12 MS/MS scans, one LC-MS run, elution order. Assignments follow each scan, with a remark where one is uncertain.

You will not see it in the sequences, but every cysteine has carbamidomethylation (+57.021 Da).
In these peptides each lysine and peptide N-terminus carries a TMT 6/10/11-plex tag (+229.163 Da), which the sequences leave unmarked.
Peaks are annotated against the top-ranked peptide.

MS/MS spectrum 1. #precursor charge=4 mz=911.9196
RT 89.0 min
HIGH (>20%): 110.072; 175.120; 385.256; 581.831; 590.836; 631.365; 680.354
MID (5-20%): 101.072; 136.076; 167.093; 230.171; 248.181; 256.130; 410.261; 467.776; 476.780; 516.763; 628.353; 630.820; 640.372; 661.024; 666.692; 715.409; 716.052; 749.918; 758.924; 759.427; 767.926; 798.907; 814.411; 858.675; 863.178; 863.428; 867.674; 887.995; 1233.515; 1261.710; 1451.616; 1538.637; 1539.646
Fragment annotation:
m/z 175.120: y1
m/z 385.256: y3
m/z 516.763: b4²⁺
m/z 630.820: b6²⁺
m/z 680.354: b7²⁺
m/z 1233.515: y12-H3PO4
m/z 1451.616: y14-H3PO4
m/z 410.261: b3-H3PO4²⁺
m/z 467.776: b4-H3PO4²⁺
m/z 581.831: b6-H3PO4²⁺
m/z 631.365: b7-H3PO4²⁺
m/z 715.409: b9-H3PO4²⁺
m/z 758.924: b10-H3PO4²⁺
m/z 798.907: b10-H2O²⁺
m/z 256.130: int. PAS
m/z 110.072: imm. H
m/z 136.076: imm. Y
m/z 230.171: tag ion
m/z 759.427: b10-H3PO4²⁺ M+1
Possible peptides: {"KYS[Phospho]DVEVPASVTGHSFASDGDSGTCS[Phospho]PLR": "weak, 60%", "KYS[Phospho]DVEVPASVTGHSFASDGDS[Phospho]GTCSPLR": "very weak, 15%", "KYS[Phospho]DVEVPASVTGHSFASDGDSGT[Phospho]CSPLR": "very weak, 5%", "KYS[Phospho]DVEVPASVTGHSFAS[Phospho]DGDSGTCSPLR": "very weak, 5%"}
Positional isomers that this scan does not fully resolve.

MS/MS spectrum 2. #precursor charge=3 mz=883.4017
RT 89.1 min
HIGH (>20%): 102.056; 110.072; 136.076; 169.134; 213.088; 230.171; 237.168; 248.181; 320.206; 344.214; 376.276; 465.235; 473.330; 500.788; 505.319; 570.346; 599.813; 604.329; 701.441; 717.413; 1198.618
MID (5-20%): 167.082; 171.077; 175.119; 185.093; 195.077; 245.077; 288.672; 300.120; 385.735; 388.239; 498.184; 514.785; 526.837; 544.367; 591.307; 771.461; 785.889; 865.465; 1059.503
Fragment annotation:
m/z 376.276: y1
m/z 505.319: y2
m/z 701.441: y4
m/z 388.239: b2
m/z 385.735: y5-H3PO4²⁺
m/z 1198.618: y9-H3PO4
m/z 599.813: y9-H3PO4²⁺
m/z 570.346: b4-H3PO4
m/z 473.330: a3
m/z 300.120: int. PDS
m/z 102.056: imm. E
m/z 230.171: tag ion
Possible peptides: {"ASLS[Phospho]PM[Oxidation]DEPVPDSES[Phospho]PVEK": "strong, 85%", "ASLS[Phospho]PM[Oxidation]DEPVPDS[Phospho]ESPVEK": "very weak, 5%"}
Positional isomers that this scan does not fully resolve.

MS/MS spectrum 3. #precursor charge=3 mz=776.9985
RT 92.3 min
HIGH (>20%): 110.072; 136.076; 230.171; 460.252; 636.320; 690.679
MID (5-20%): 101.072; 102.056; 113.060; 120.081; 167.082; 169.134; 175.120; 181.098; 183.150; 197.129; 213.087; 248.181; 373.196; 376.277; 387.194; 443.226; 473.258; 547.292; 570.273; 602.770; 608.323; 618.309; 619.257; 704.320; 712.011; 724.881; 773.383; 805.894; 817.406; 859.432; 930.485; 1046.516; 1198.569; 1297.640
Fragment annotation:
m/z 175.120: y1
m/z 460.252: y4
m/z 704.320: y6
m/z 817.406: y7
m/z 930.485: y8
m/z 443.226: y4-NH3
m/z 473.258: b3-H3PO4
m/z 636.320: b4-H3PO4
m/z 773.383: b5-H3PO4
m/z 387.194: b5-H3PO4²⁺
m/z 213.087: int. DP
m/z 102.056: imm. E
m/z 110.072: imm. H
m/z 136.076: imm. Y
m/z 230.171: tag ion
Possible peptides: {"S[Phospho]SSYHVS[Phospho]M[Oxidation]DLLEDPTSR": "very weak, 35%", "SSS[Phospho]YHVS[Phospho]M[Oxidation]DLLEDPTSR": "very weak, 30%", "SS[Phospho]SYHVS[Phospho]M[Oxidation]DLLEDPTSR": "very weak, 30%"}
Positional isomers that this scan does not fully resolve.

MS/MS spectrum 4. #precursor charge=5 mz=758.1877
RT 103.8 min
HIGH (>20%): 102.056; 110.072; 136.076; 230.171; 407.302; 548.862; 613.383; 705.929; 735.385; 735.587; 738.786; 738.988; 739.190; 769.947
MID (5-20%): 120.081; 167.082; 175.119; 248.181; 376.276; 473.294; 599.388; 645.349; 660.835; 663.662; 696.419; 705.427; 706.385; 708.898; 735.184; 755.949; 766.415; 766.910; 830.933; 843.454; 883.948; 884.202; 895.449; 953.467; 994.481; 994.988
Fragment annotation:
m/z 843.454: y5
m/z 708.898: y8²⁺
m/z 766.415: y9²⁺
m/z 830.933: y10²⁺
m/z 895.449: y11²⁺
m/z 407.302: b3²⁺
m/z 548.862: b6²⁺
m/z 613.383: b7²⁺
m/z 705.427: b9²⁺
m/z 769.947: b10²⁺
m/z 994.481: y13-H2O²⁺
m/z 994.988: y13-NH3²⁺
m/z 696.419: b9-H2O²⁺
m/z 473.294: int. KD
m/z 102.056: imm. E
m/z 110.072: imm. H
m/z 136.076: imm. Y
m/z 230.171: tag ion
m/z 705.929: b9²⁺ M+1
m/z 766.910: y9²⁺ M+1
Possible peptides: {"LLKPGEEPSEY[Phospho]TDEEDTKDHSKQD": "moderate, 70%", "LLKPGEEPSEYT[Phospho]DEEDTKDHSKQD": "very weak, 15%"}
Positional isomers that this scan does not fully resolve.

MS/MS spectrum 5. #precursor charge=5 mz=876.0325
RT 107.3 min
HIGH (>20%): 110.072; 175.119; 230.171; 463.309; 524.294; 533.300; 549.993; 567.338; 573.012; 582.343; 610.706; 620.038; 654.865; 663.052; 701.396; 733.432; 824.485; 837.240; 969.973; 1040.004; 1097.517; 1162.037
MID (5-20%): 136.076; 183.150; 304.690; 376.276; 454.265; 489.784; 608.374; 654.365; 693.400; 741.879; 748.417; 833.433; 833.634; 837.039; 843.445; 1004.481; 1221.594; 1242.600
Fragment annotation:
m/z 175.119: y1
m/z 741.879: y12²⁺
m/z 969.973: y16²⁺
m/z 733.432: b9²⁺
m/z 1004.481: y17-H3PO4²⁺
m/z 1040.004: y18-H3PO4²⁺
m/z 1097.517: y19-H3PO4²⁺
m/z 1162.037: y20-H3PO4²⁺
m/z 824.485: b11-H3PO4²⁺
m/z 110.072: imm. H
m/z 230.171: tag ion
Possible peptides: {"ERPKTPPSNLS[Phospho]PIEDAS[Phospho]PTEELRQAAEMEELHR": "moderate, 75%", "ERPKT[Phospho]PPSNLSPIEDAS[Phospho]PTEELRQAAEMEELHR": "very weak, 10%"}
Positional isomers that this scan does not fully resolve.

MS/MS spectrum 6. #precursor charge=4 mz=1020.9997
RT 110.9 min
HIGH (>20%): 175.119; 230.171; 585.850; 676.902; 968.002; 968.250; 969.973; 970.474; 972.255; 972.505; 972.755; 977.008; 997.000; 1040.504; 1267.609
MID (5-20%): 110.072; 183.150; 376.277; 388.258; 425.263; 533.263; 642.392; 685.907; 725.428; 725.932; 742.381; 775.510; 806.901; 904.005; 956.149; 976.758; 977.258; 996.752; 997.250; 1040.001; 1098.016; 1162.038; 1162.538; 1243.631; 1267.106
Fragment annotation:
m/z 175.119: y1
m/z 425.263: y3
m/z 969.973: y16²⁺
m/z 775.510: b3
m/z 388.258: b3²⁺
m/z 585.850: b7²⁺
m/z 642.392: b8²⁺
m/z 1040.001: y18-H3PO4²⁺
m/z 1267.106: y22-H3PO4²⁺
m/z 676.902: b9-H3PO4²⁺
m/z 725.428: b10-H3PO4²⁺
m/z 904.005: b13-H3PO4²⁺
m/z 110.072: imm. H
m/z 230.171: tag ion
m/z 725.932: b10-H3PO4²⁺ M+1
m/z 970.474: y16²⁺ M+1
m/z 1040.504: y18-H3PO4²⁺ M+1
Possible peptides: {"SKTPPSNLS[Phospho]PIEDAS[Phospho]PTEELRQAAEMEELHR": "strong, 90%"}
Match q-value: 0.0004

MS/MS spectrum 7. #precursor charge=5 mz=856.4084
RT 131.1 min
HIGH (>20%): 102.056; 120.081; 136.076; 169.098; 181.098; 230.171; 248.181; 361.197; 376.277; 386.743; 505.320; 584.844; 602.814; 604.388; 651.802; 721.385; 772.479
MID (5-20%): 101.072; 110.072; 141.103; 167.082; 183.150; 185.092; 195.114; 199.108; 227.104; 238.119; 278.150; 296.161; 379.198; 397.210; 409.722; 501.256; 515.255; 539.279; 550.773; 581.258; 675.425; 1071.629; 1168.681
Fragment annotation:
m/z 376.277: y1
m/z 505.320: y2
m/z 604.388: y3
m/z 675.425: y4
m/z 772.479: y5
m/z 386.743: y5²⁺
m/z 1071.629: y8
m/z 1168.681: y9
m/z 584.844: y9²⁺
m/z 539.279: b3
m/z 515.255: b7²⁺
m/z 550.773: b8²⁺
m/z 651.802: b10²⁺
m/z 721.385: b5-H3PO4
m/z 361.197: b5-H3PO4²⁺
m/z 409.722: b6-H3PO4²⁺
m/z 602.814: b10-H3PO4²⁺
m/z 141.103: int. PA-CO
m/z 169.098: int. PA
m/z 181.098: int. PT-H2O
m/z 195.114: int. PP
m/z 199.108: int. PT
m/z 278.150: int. PPT-H2O
m/z 296.161: int. PPT
m/z 397.210: int. PPTT
m/z 102.056: imm. E
m/z 110.072: imm. H
m/z 136.076: imm. Y
m/z 230.171: tag ion
Possible peptides: {"GHDLS[Phospho]PLASDILTNTS[Phospho]GSM[Oxidation]DEGDDYLPPTTPAVEK": "very weak, 25%", "GHDLS[Phospho]PLASDILTNTSGS[Phospho]M[Oxidation]DEGDDYLPPTTPAVEK": "very weak, 20%", "GHDLS[Phospho]PLASDILT[Phospho]NTSGSM[Oxidation]DEGDDYLPPTTPAVEK": "very weak, 15%", "GHDLS[Phospho]PLASDILTNT[Phospho]SGSM[Oxidation]DEGDDYLPPTTPAVEK": "very weak, 15%"}
Positional isomers that this scan does not fully resolve.

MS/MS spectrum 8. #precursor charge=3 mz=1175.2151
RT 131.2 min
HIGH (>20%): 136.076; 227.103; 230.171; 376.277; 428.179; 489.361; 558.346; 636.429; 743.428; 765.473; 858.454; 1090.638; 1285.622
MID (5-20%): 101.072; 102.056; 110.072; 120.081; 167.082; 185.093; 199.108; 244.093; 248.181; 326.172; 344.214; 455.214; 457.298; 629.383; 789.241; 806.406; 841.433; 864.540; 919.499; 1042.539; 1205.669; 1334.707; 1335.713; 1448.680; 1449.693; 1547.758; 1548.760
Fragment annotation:
m/z 376.277: y1
m/z 489.361: y2
m/z 636.429: y3
m/z 765.473: y4
m/z 864.540: y5
m/z 1090.638: y7
m/z 1205.669: y8
m/z 1334.707: y9
m/z 344.214: b1
m/z 457.298: b2
m/z 558.346: b3
m/z 629.383: b4
m/z 743.428: b5
m/z 858.454: b6
m/z 1042.539: b8
m/z 1285.622: b10
m/z 1448.680: b11
m/z 1547.758: b12
m/z 841.433: b6-NH3
m/z 167.082: int. PS-H2O
m/z 185.093: int. PS
m/z 199.108: int. PE-CO
m/z 227.103: int. PE
m/z 244.093: int. QD
m/z 326.172: int. PEV
m/z 428.179: int. DPSQ
m/z 455.214: int. PEVE
m/z 101.072: imm. Q
m/z 102.056: imm. E
m/z 120.081: imm. F
m/z 136.076: imm. Y
m/z 230.171: tag ion
m/z 1335.713: y9 M+1
m/z 1548.760: b12 M+1
Possible peptides: {"NLTANDPSQDYVAS[Phospho]DCEEDPEVEFLK": "very strong, 98%"}
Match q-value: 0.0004

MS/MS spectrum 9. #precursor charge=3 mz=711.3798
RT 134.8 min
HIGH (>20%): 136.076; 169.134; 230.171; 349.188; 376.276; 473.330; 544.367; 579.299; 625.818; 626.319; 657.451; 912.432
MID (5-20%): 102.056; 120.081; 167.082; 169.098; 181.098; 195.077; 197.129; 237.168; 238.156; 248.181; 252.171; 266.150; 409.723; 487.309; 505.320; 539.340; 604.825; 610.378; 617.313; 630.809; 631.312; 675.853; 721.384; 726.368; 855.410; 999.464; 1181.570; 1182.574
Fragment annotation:
m/z 376.276: y1
m/z 473.330: y2
m/z 237.168: y2²⁺
m/z 544.367: y3
m/z 657.451: y4
m/z 579.299: b3
m/z 726.368: b4
m/z 855.410: b5
m/z 912.432: b6
m/z 999.464: b7
m/z 1181.570: b9-H3PO4
m/z 169.098: int. AP
m/z 169.134: int. PV-CO
m/z 197.129: int. PV
m/z 102.056: imm. E
m/z 120.081: imm. F
m/z 230.171: tag ion
m/z 1182.574: b9-H3PO4 M+1
Possible peptides: {"SFDFEGSLS[Phospho]PVIAPK": "very strong, 98%"}
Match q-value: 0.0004

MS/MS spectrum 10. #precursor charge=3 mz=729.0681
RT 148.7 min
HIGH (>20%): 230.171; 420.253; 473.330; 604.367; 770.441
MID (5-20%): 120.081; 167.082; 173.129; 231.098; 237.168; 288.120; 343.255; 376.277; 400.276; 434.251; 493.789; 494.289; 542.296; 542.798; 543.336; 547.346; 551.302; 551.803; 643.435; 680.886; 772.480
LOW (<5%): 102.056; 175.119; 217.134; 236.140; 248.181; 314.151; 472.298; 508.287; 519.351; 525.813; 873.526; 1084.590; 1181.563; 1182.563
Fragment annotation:
m/z 376.277: y1
m/z 473.330: y2
m/z 237.168: y2²⁺
m/z 643.435: y4
m/z 772.480: y5
m/z 873.526: y6
m/z 343.255: b1
m/z 400.276: b2
m/z 547.346: b3
m/z 604.367: b4
m/z 770.441: b6-H3PO4
m/z 1181.563: b9-H2O
m/z 519.351: a3
m/z 231.098: int. TE
m/z 288.120: int. TEG
m/z 102.056: imm. E
m/z 120.081: imm. F
m/z 230.171: tag ion
m/z 1182.563: b9-H2O M+1
Possible peptides: {"IGFGPS[Phospho]PFSLTEGLPK": "very strong, 99%"}

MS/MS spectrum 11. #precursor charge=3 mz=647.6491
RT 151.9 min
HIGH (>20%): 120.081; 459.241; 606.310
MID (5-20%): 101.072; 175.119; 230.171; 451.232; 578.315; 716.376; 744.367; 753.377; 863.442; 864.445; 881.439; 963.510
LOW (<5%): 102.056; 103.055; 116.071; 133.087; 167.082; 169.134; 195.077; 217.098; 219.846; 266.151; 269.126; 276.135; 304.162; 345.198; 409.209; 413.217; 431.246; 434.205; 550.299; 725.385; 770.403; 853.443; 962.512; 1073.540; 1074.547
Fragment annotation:
m/z 175.119: y1
m/z 304.162: y2
m/z 451.232: y3
m/z 550.299: y4
m/z 345.198: b1
m/z 459.241: b2
m/z 606.310: b3
m/z 753.377: b4
m/z 881.439: b5
m/z 434.205: y3-NH3
m/z 716.376: y6-H3PO4
m/z 863.442: y7-H3PO4
m/z 431.246: a2
m/z 578.315: a3
m/z 725.385: a4
m/z 853.443: a5
m/z 276.135: int. FQ
m/z 101.072: imm. Q
m/z 102.056: imm. E
m/z 120.081: imm. F
m/z 230.171: tag ion
m/z 864.445: y7-H3PO4 M+1
Possible peptides: {"DNFFQVFS[Phospho]PVFER": "very strong, 99%"}
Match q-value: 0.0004

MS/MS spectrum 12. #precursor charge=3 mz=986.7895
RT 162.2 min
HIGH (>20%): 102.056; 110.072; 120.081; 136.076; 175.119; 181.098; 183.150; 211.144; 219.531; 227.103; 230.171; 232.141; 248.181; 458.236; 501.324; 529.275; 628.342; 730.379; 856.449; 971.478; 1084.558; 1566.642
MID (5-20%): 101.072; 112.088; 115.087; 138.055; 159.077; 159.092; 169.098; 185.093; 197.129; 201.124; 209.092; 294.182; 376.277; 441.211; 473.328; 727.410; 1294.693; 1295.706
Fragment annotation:
m/z 175.119: y1
m/z 232.141: y2
m/z 181.098: y3²⁺
m/z 458.236: y4
m/z 529.275: y5
m/z 628.342: y6
m/z 727.410: y7
m/z 856.449: y8
m/z 971.478: y9
m/z 1084.558: y10
m/z 1294.693: y12
m/z 501.324: b3
m/z 441.211: y4-NH3
m/z 730.379: b5-H3PO4
m/z 473.328: a3
m/z 169.098: int. AP
m/z 183.150: int. PL-CO
m/z 201.124: int. SL
m/z 209.092: int. PE-H2O
m/z 211.144: int. PL
m/z 227.103: int. PE
m/z 102.056: imm. E
m/z 112.088: imm. R-NH3
m/z 230.171: tag ion
m/z 1295.706: y12 M+1
Possible peptides: {"TGLCS[Phospho]PEDNSLT[Phospho]PLLDEVVAPEGR": "weak, 60%", "TGLCS[Phospho]PEDNS[Phospho]LTPLLDEVVAPEGR": "very weak, 35%"}
Positional isomers that this scan does not fully resolve.

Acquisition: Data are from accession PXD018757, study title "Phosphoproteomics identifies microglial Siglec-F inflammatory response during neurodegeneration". The sample was prepared from Mus musculus. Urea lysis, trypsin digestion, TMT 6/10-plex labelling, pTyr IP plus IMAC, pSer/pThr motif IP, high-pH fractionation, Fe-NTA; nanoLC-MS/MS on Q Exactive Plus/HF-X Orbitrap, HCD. Sample details: method: TMT labelled, phosphopeptide enrichment, LC-MS/MS. Proteins were subjected to digestion with trypsin. Precursor fragmentation: HCD.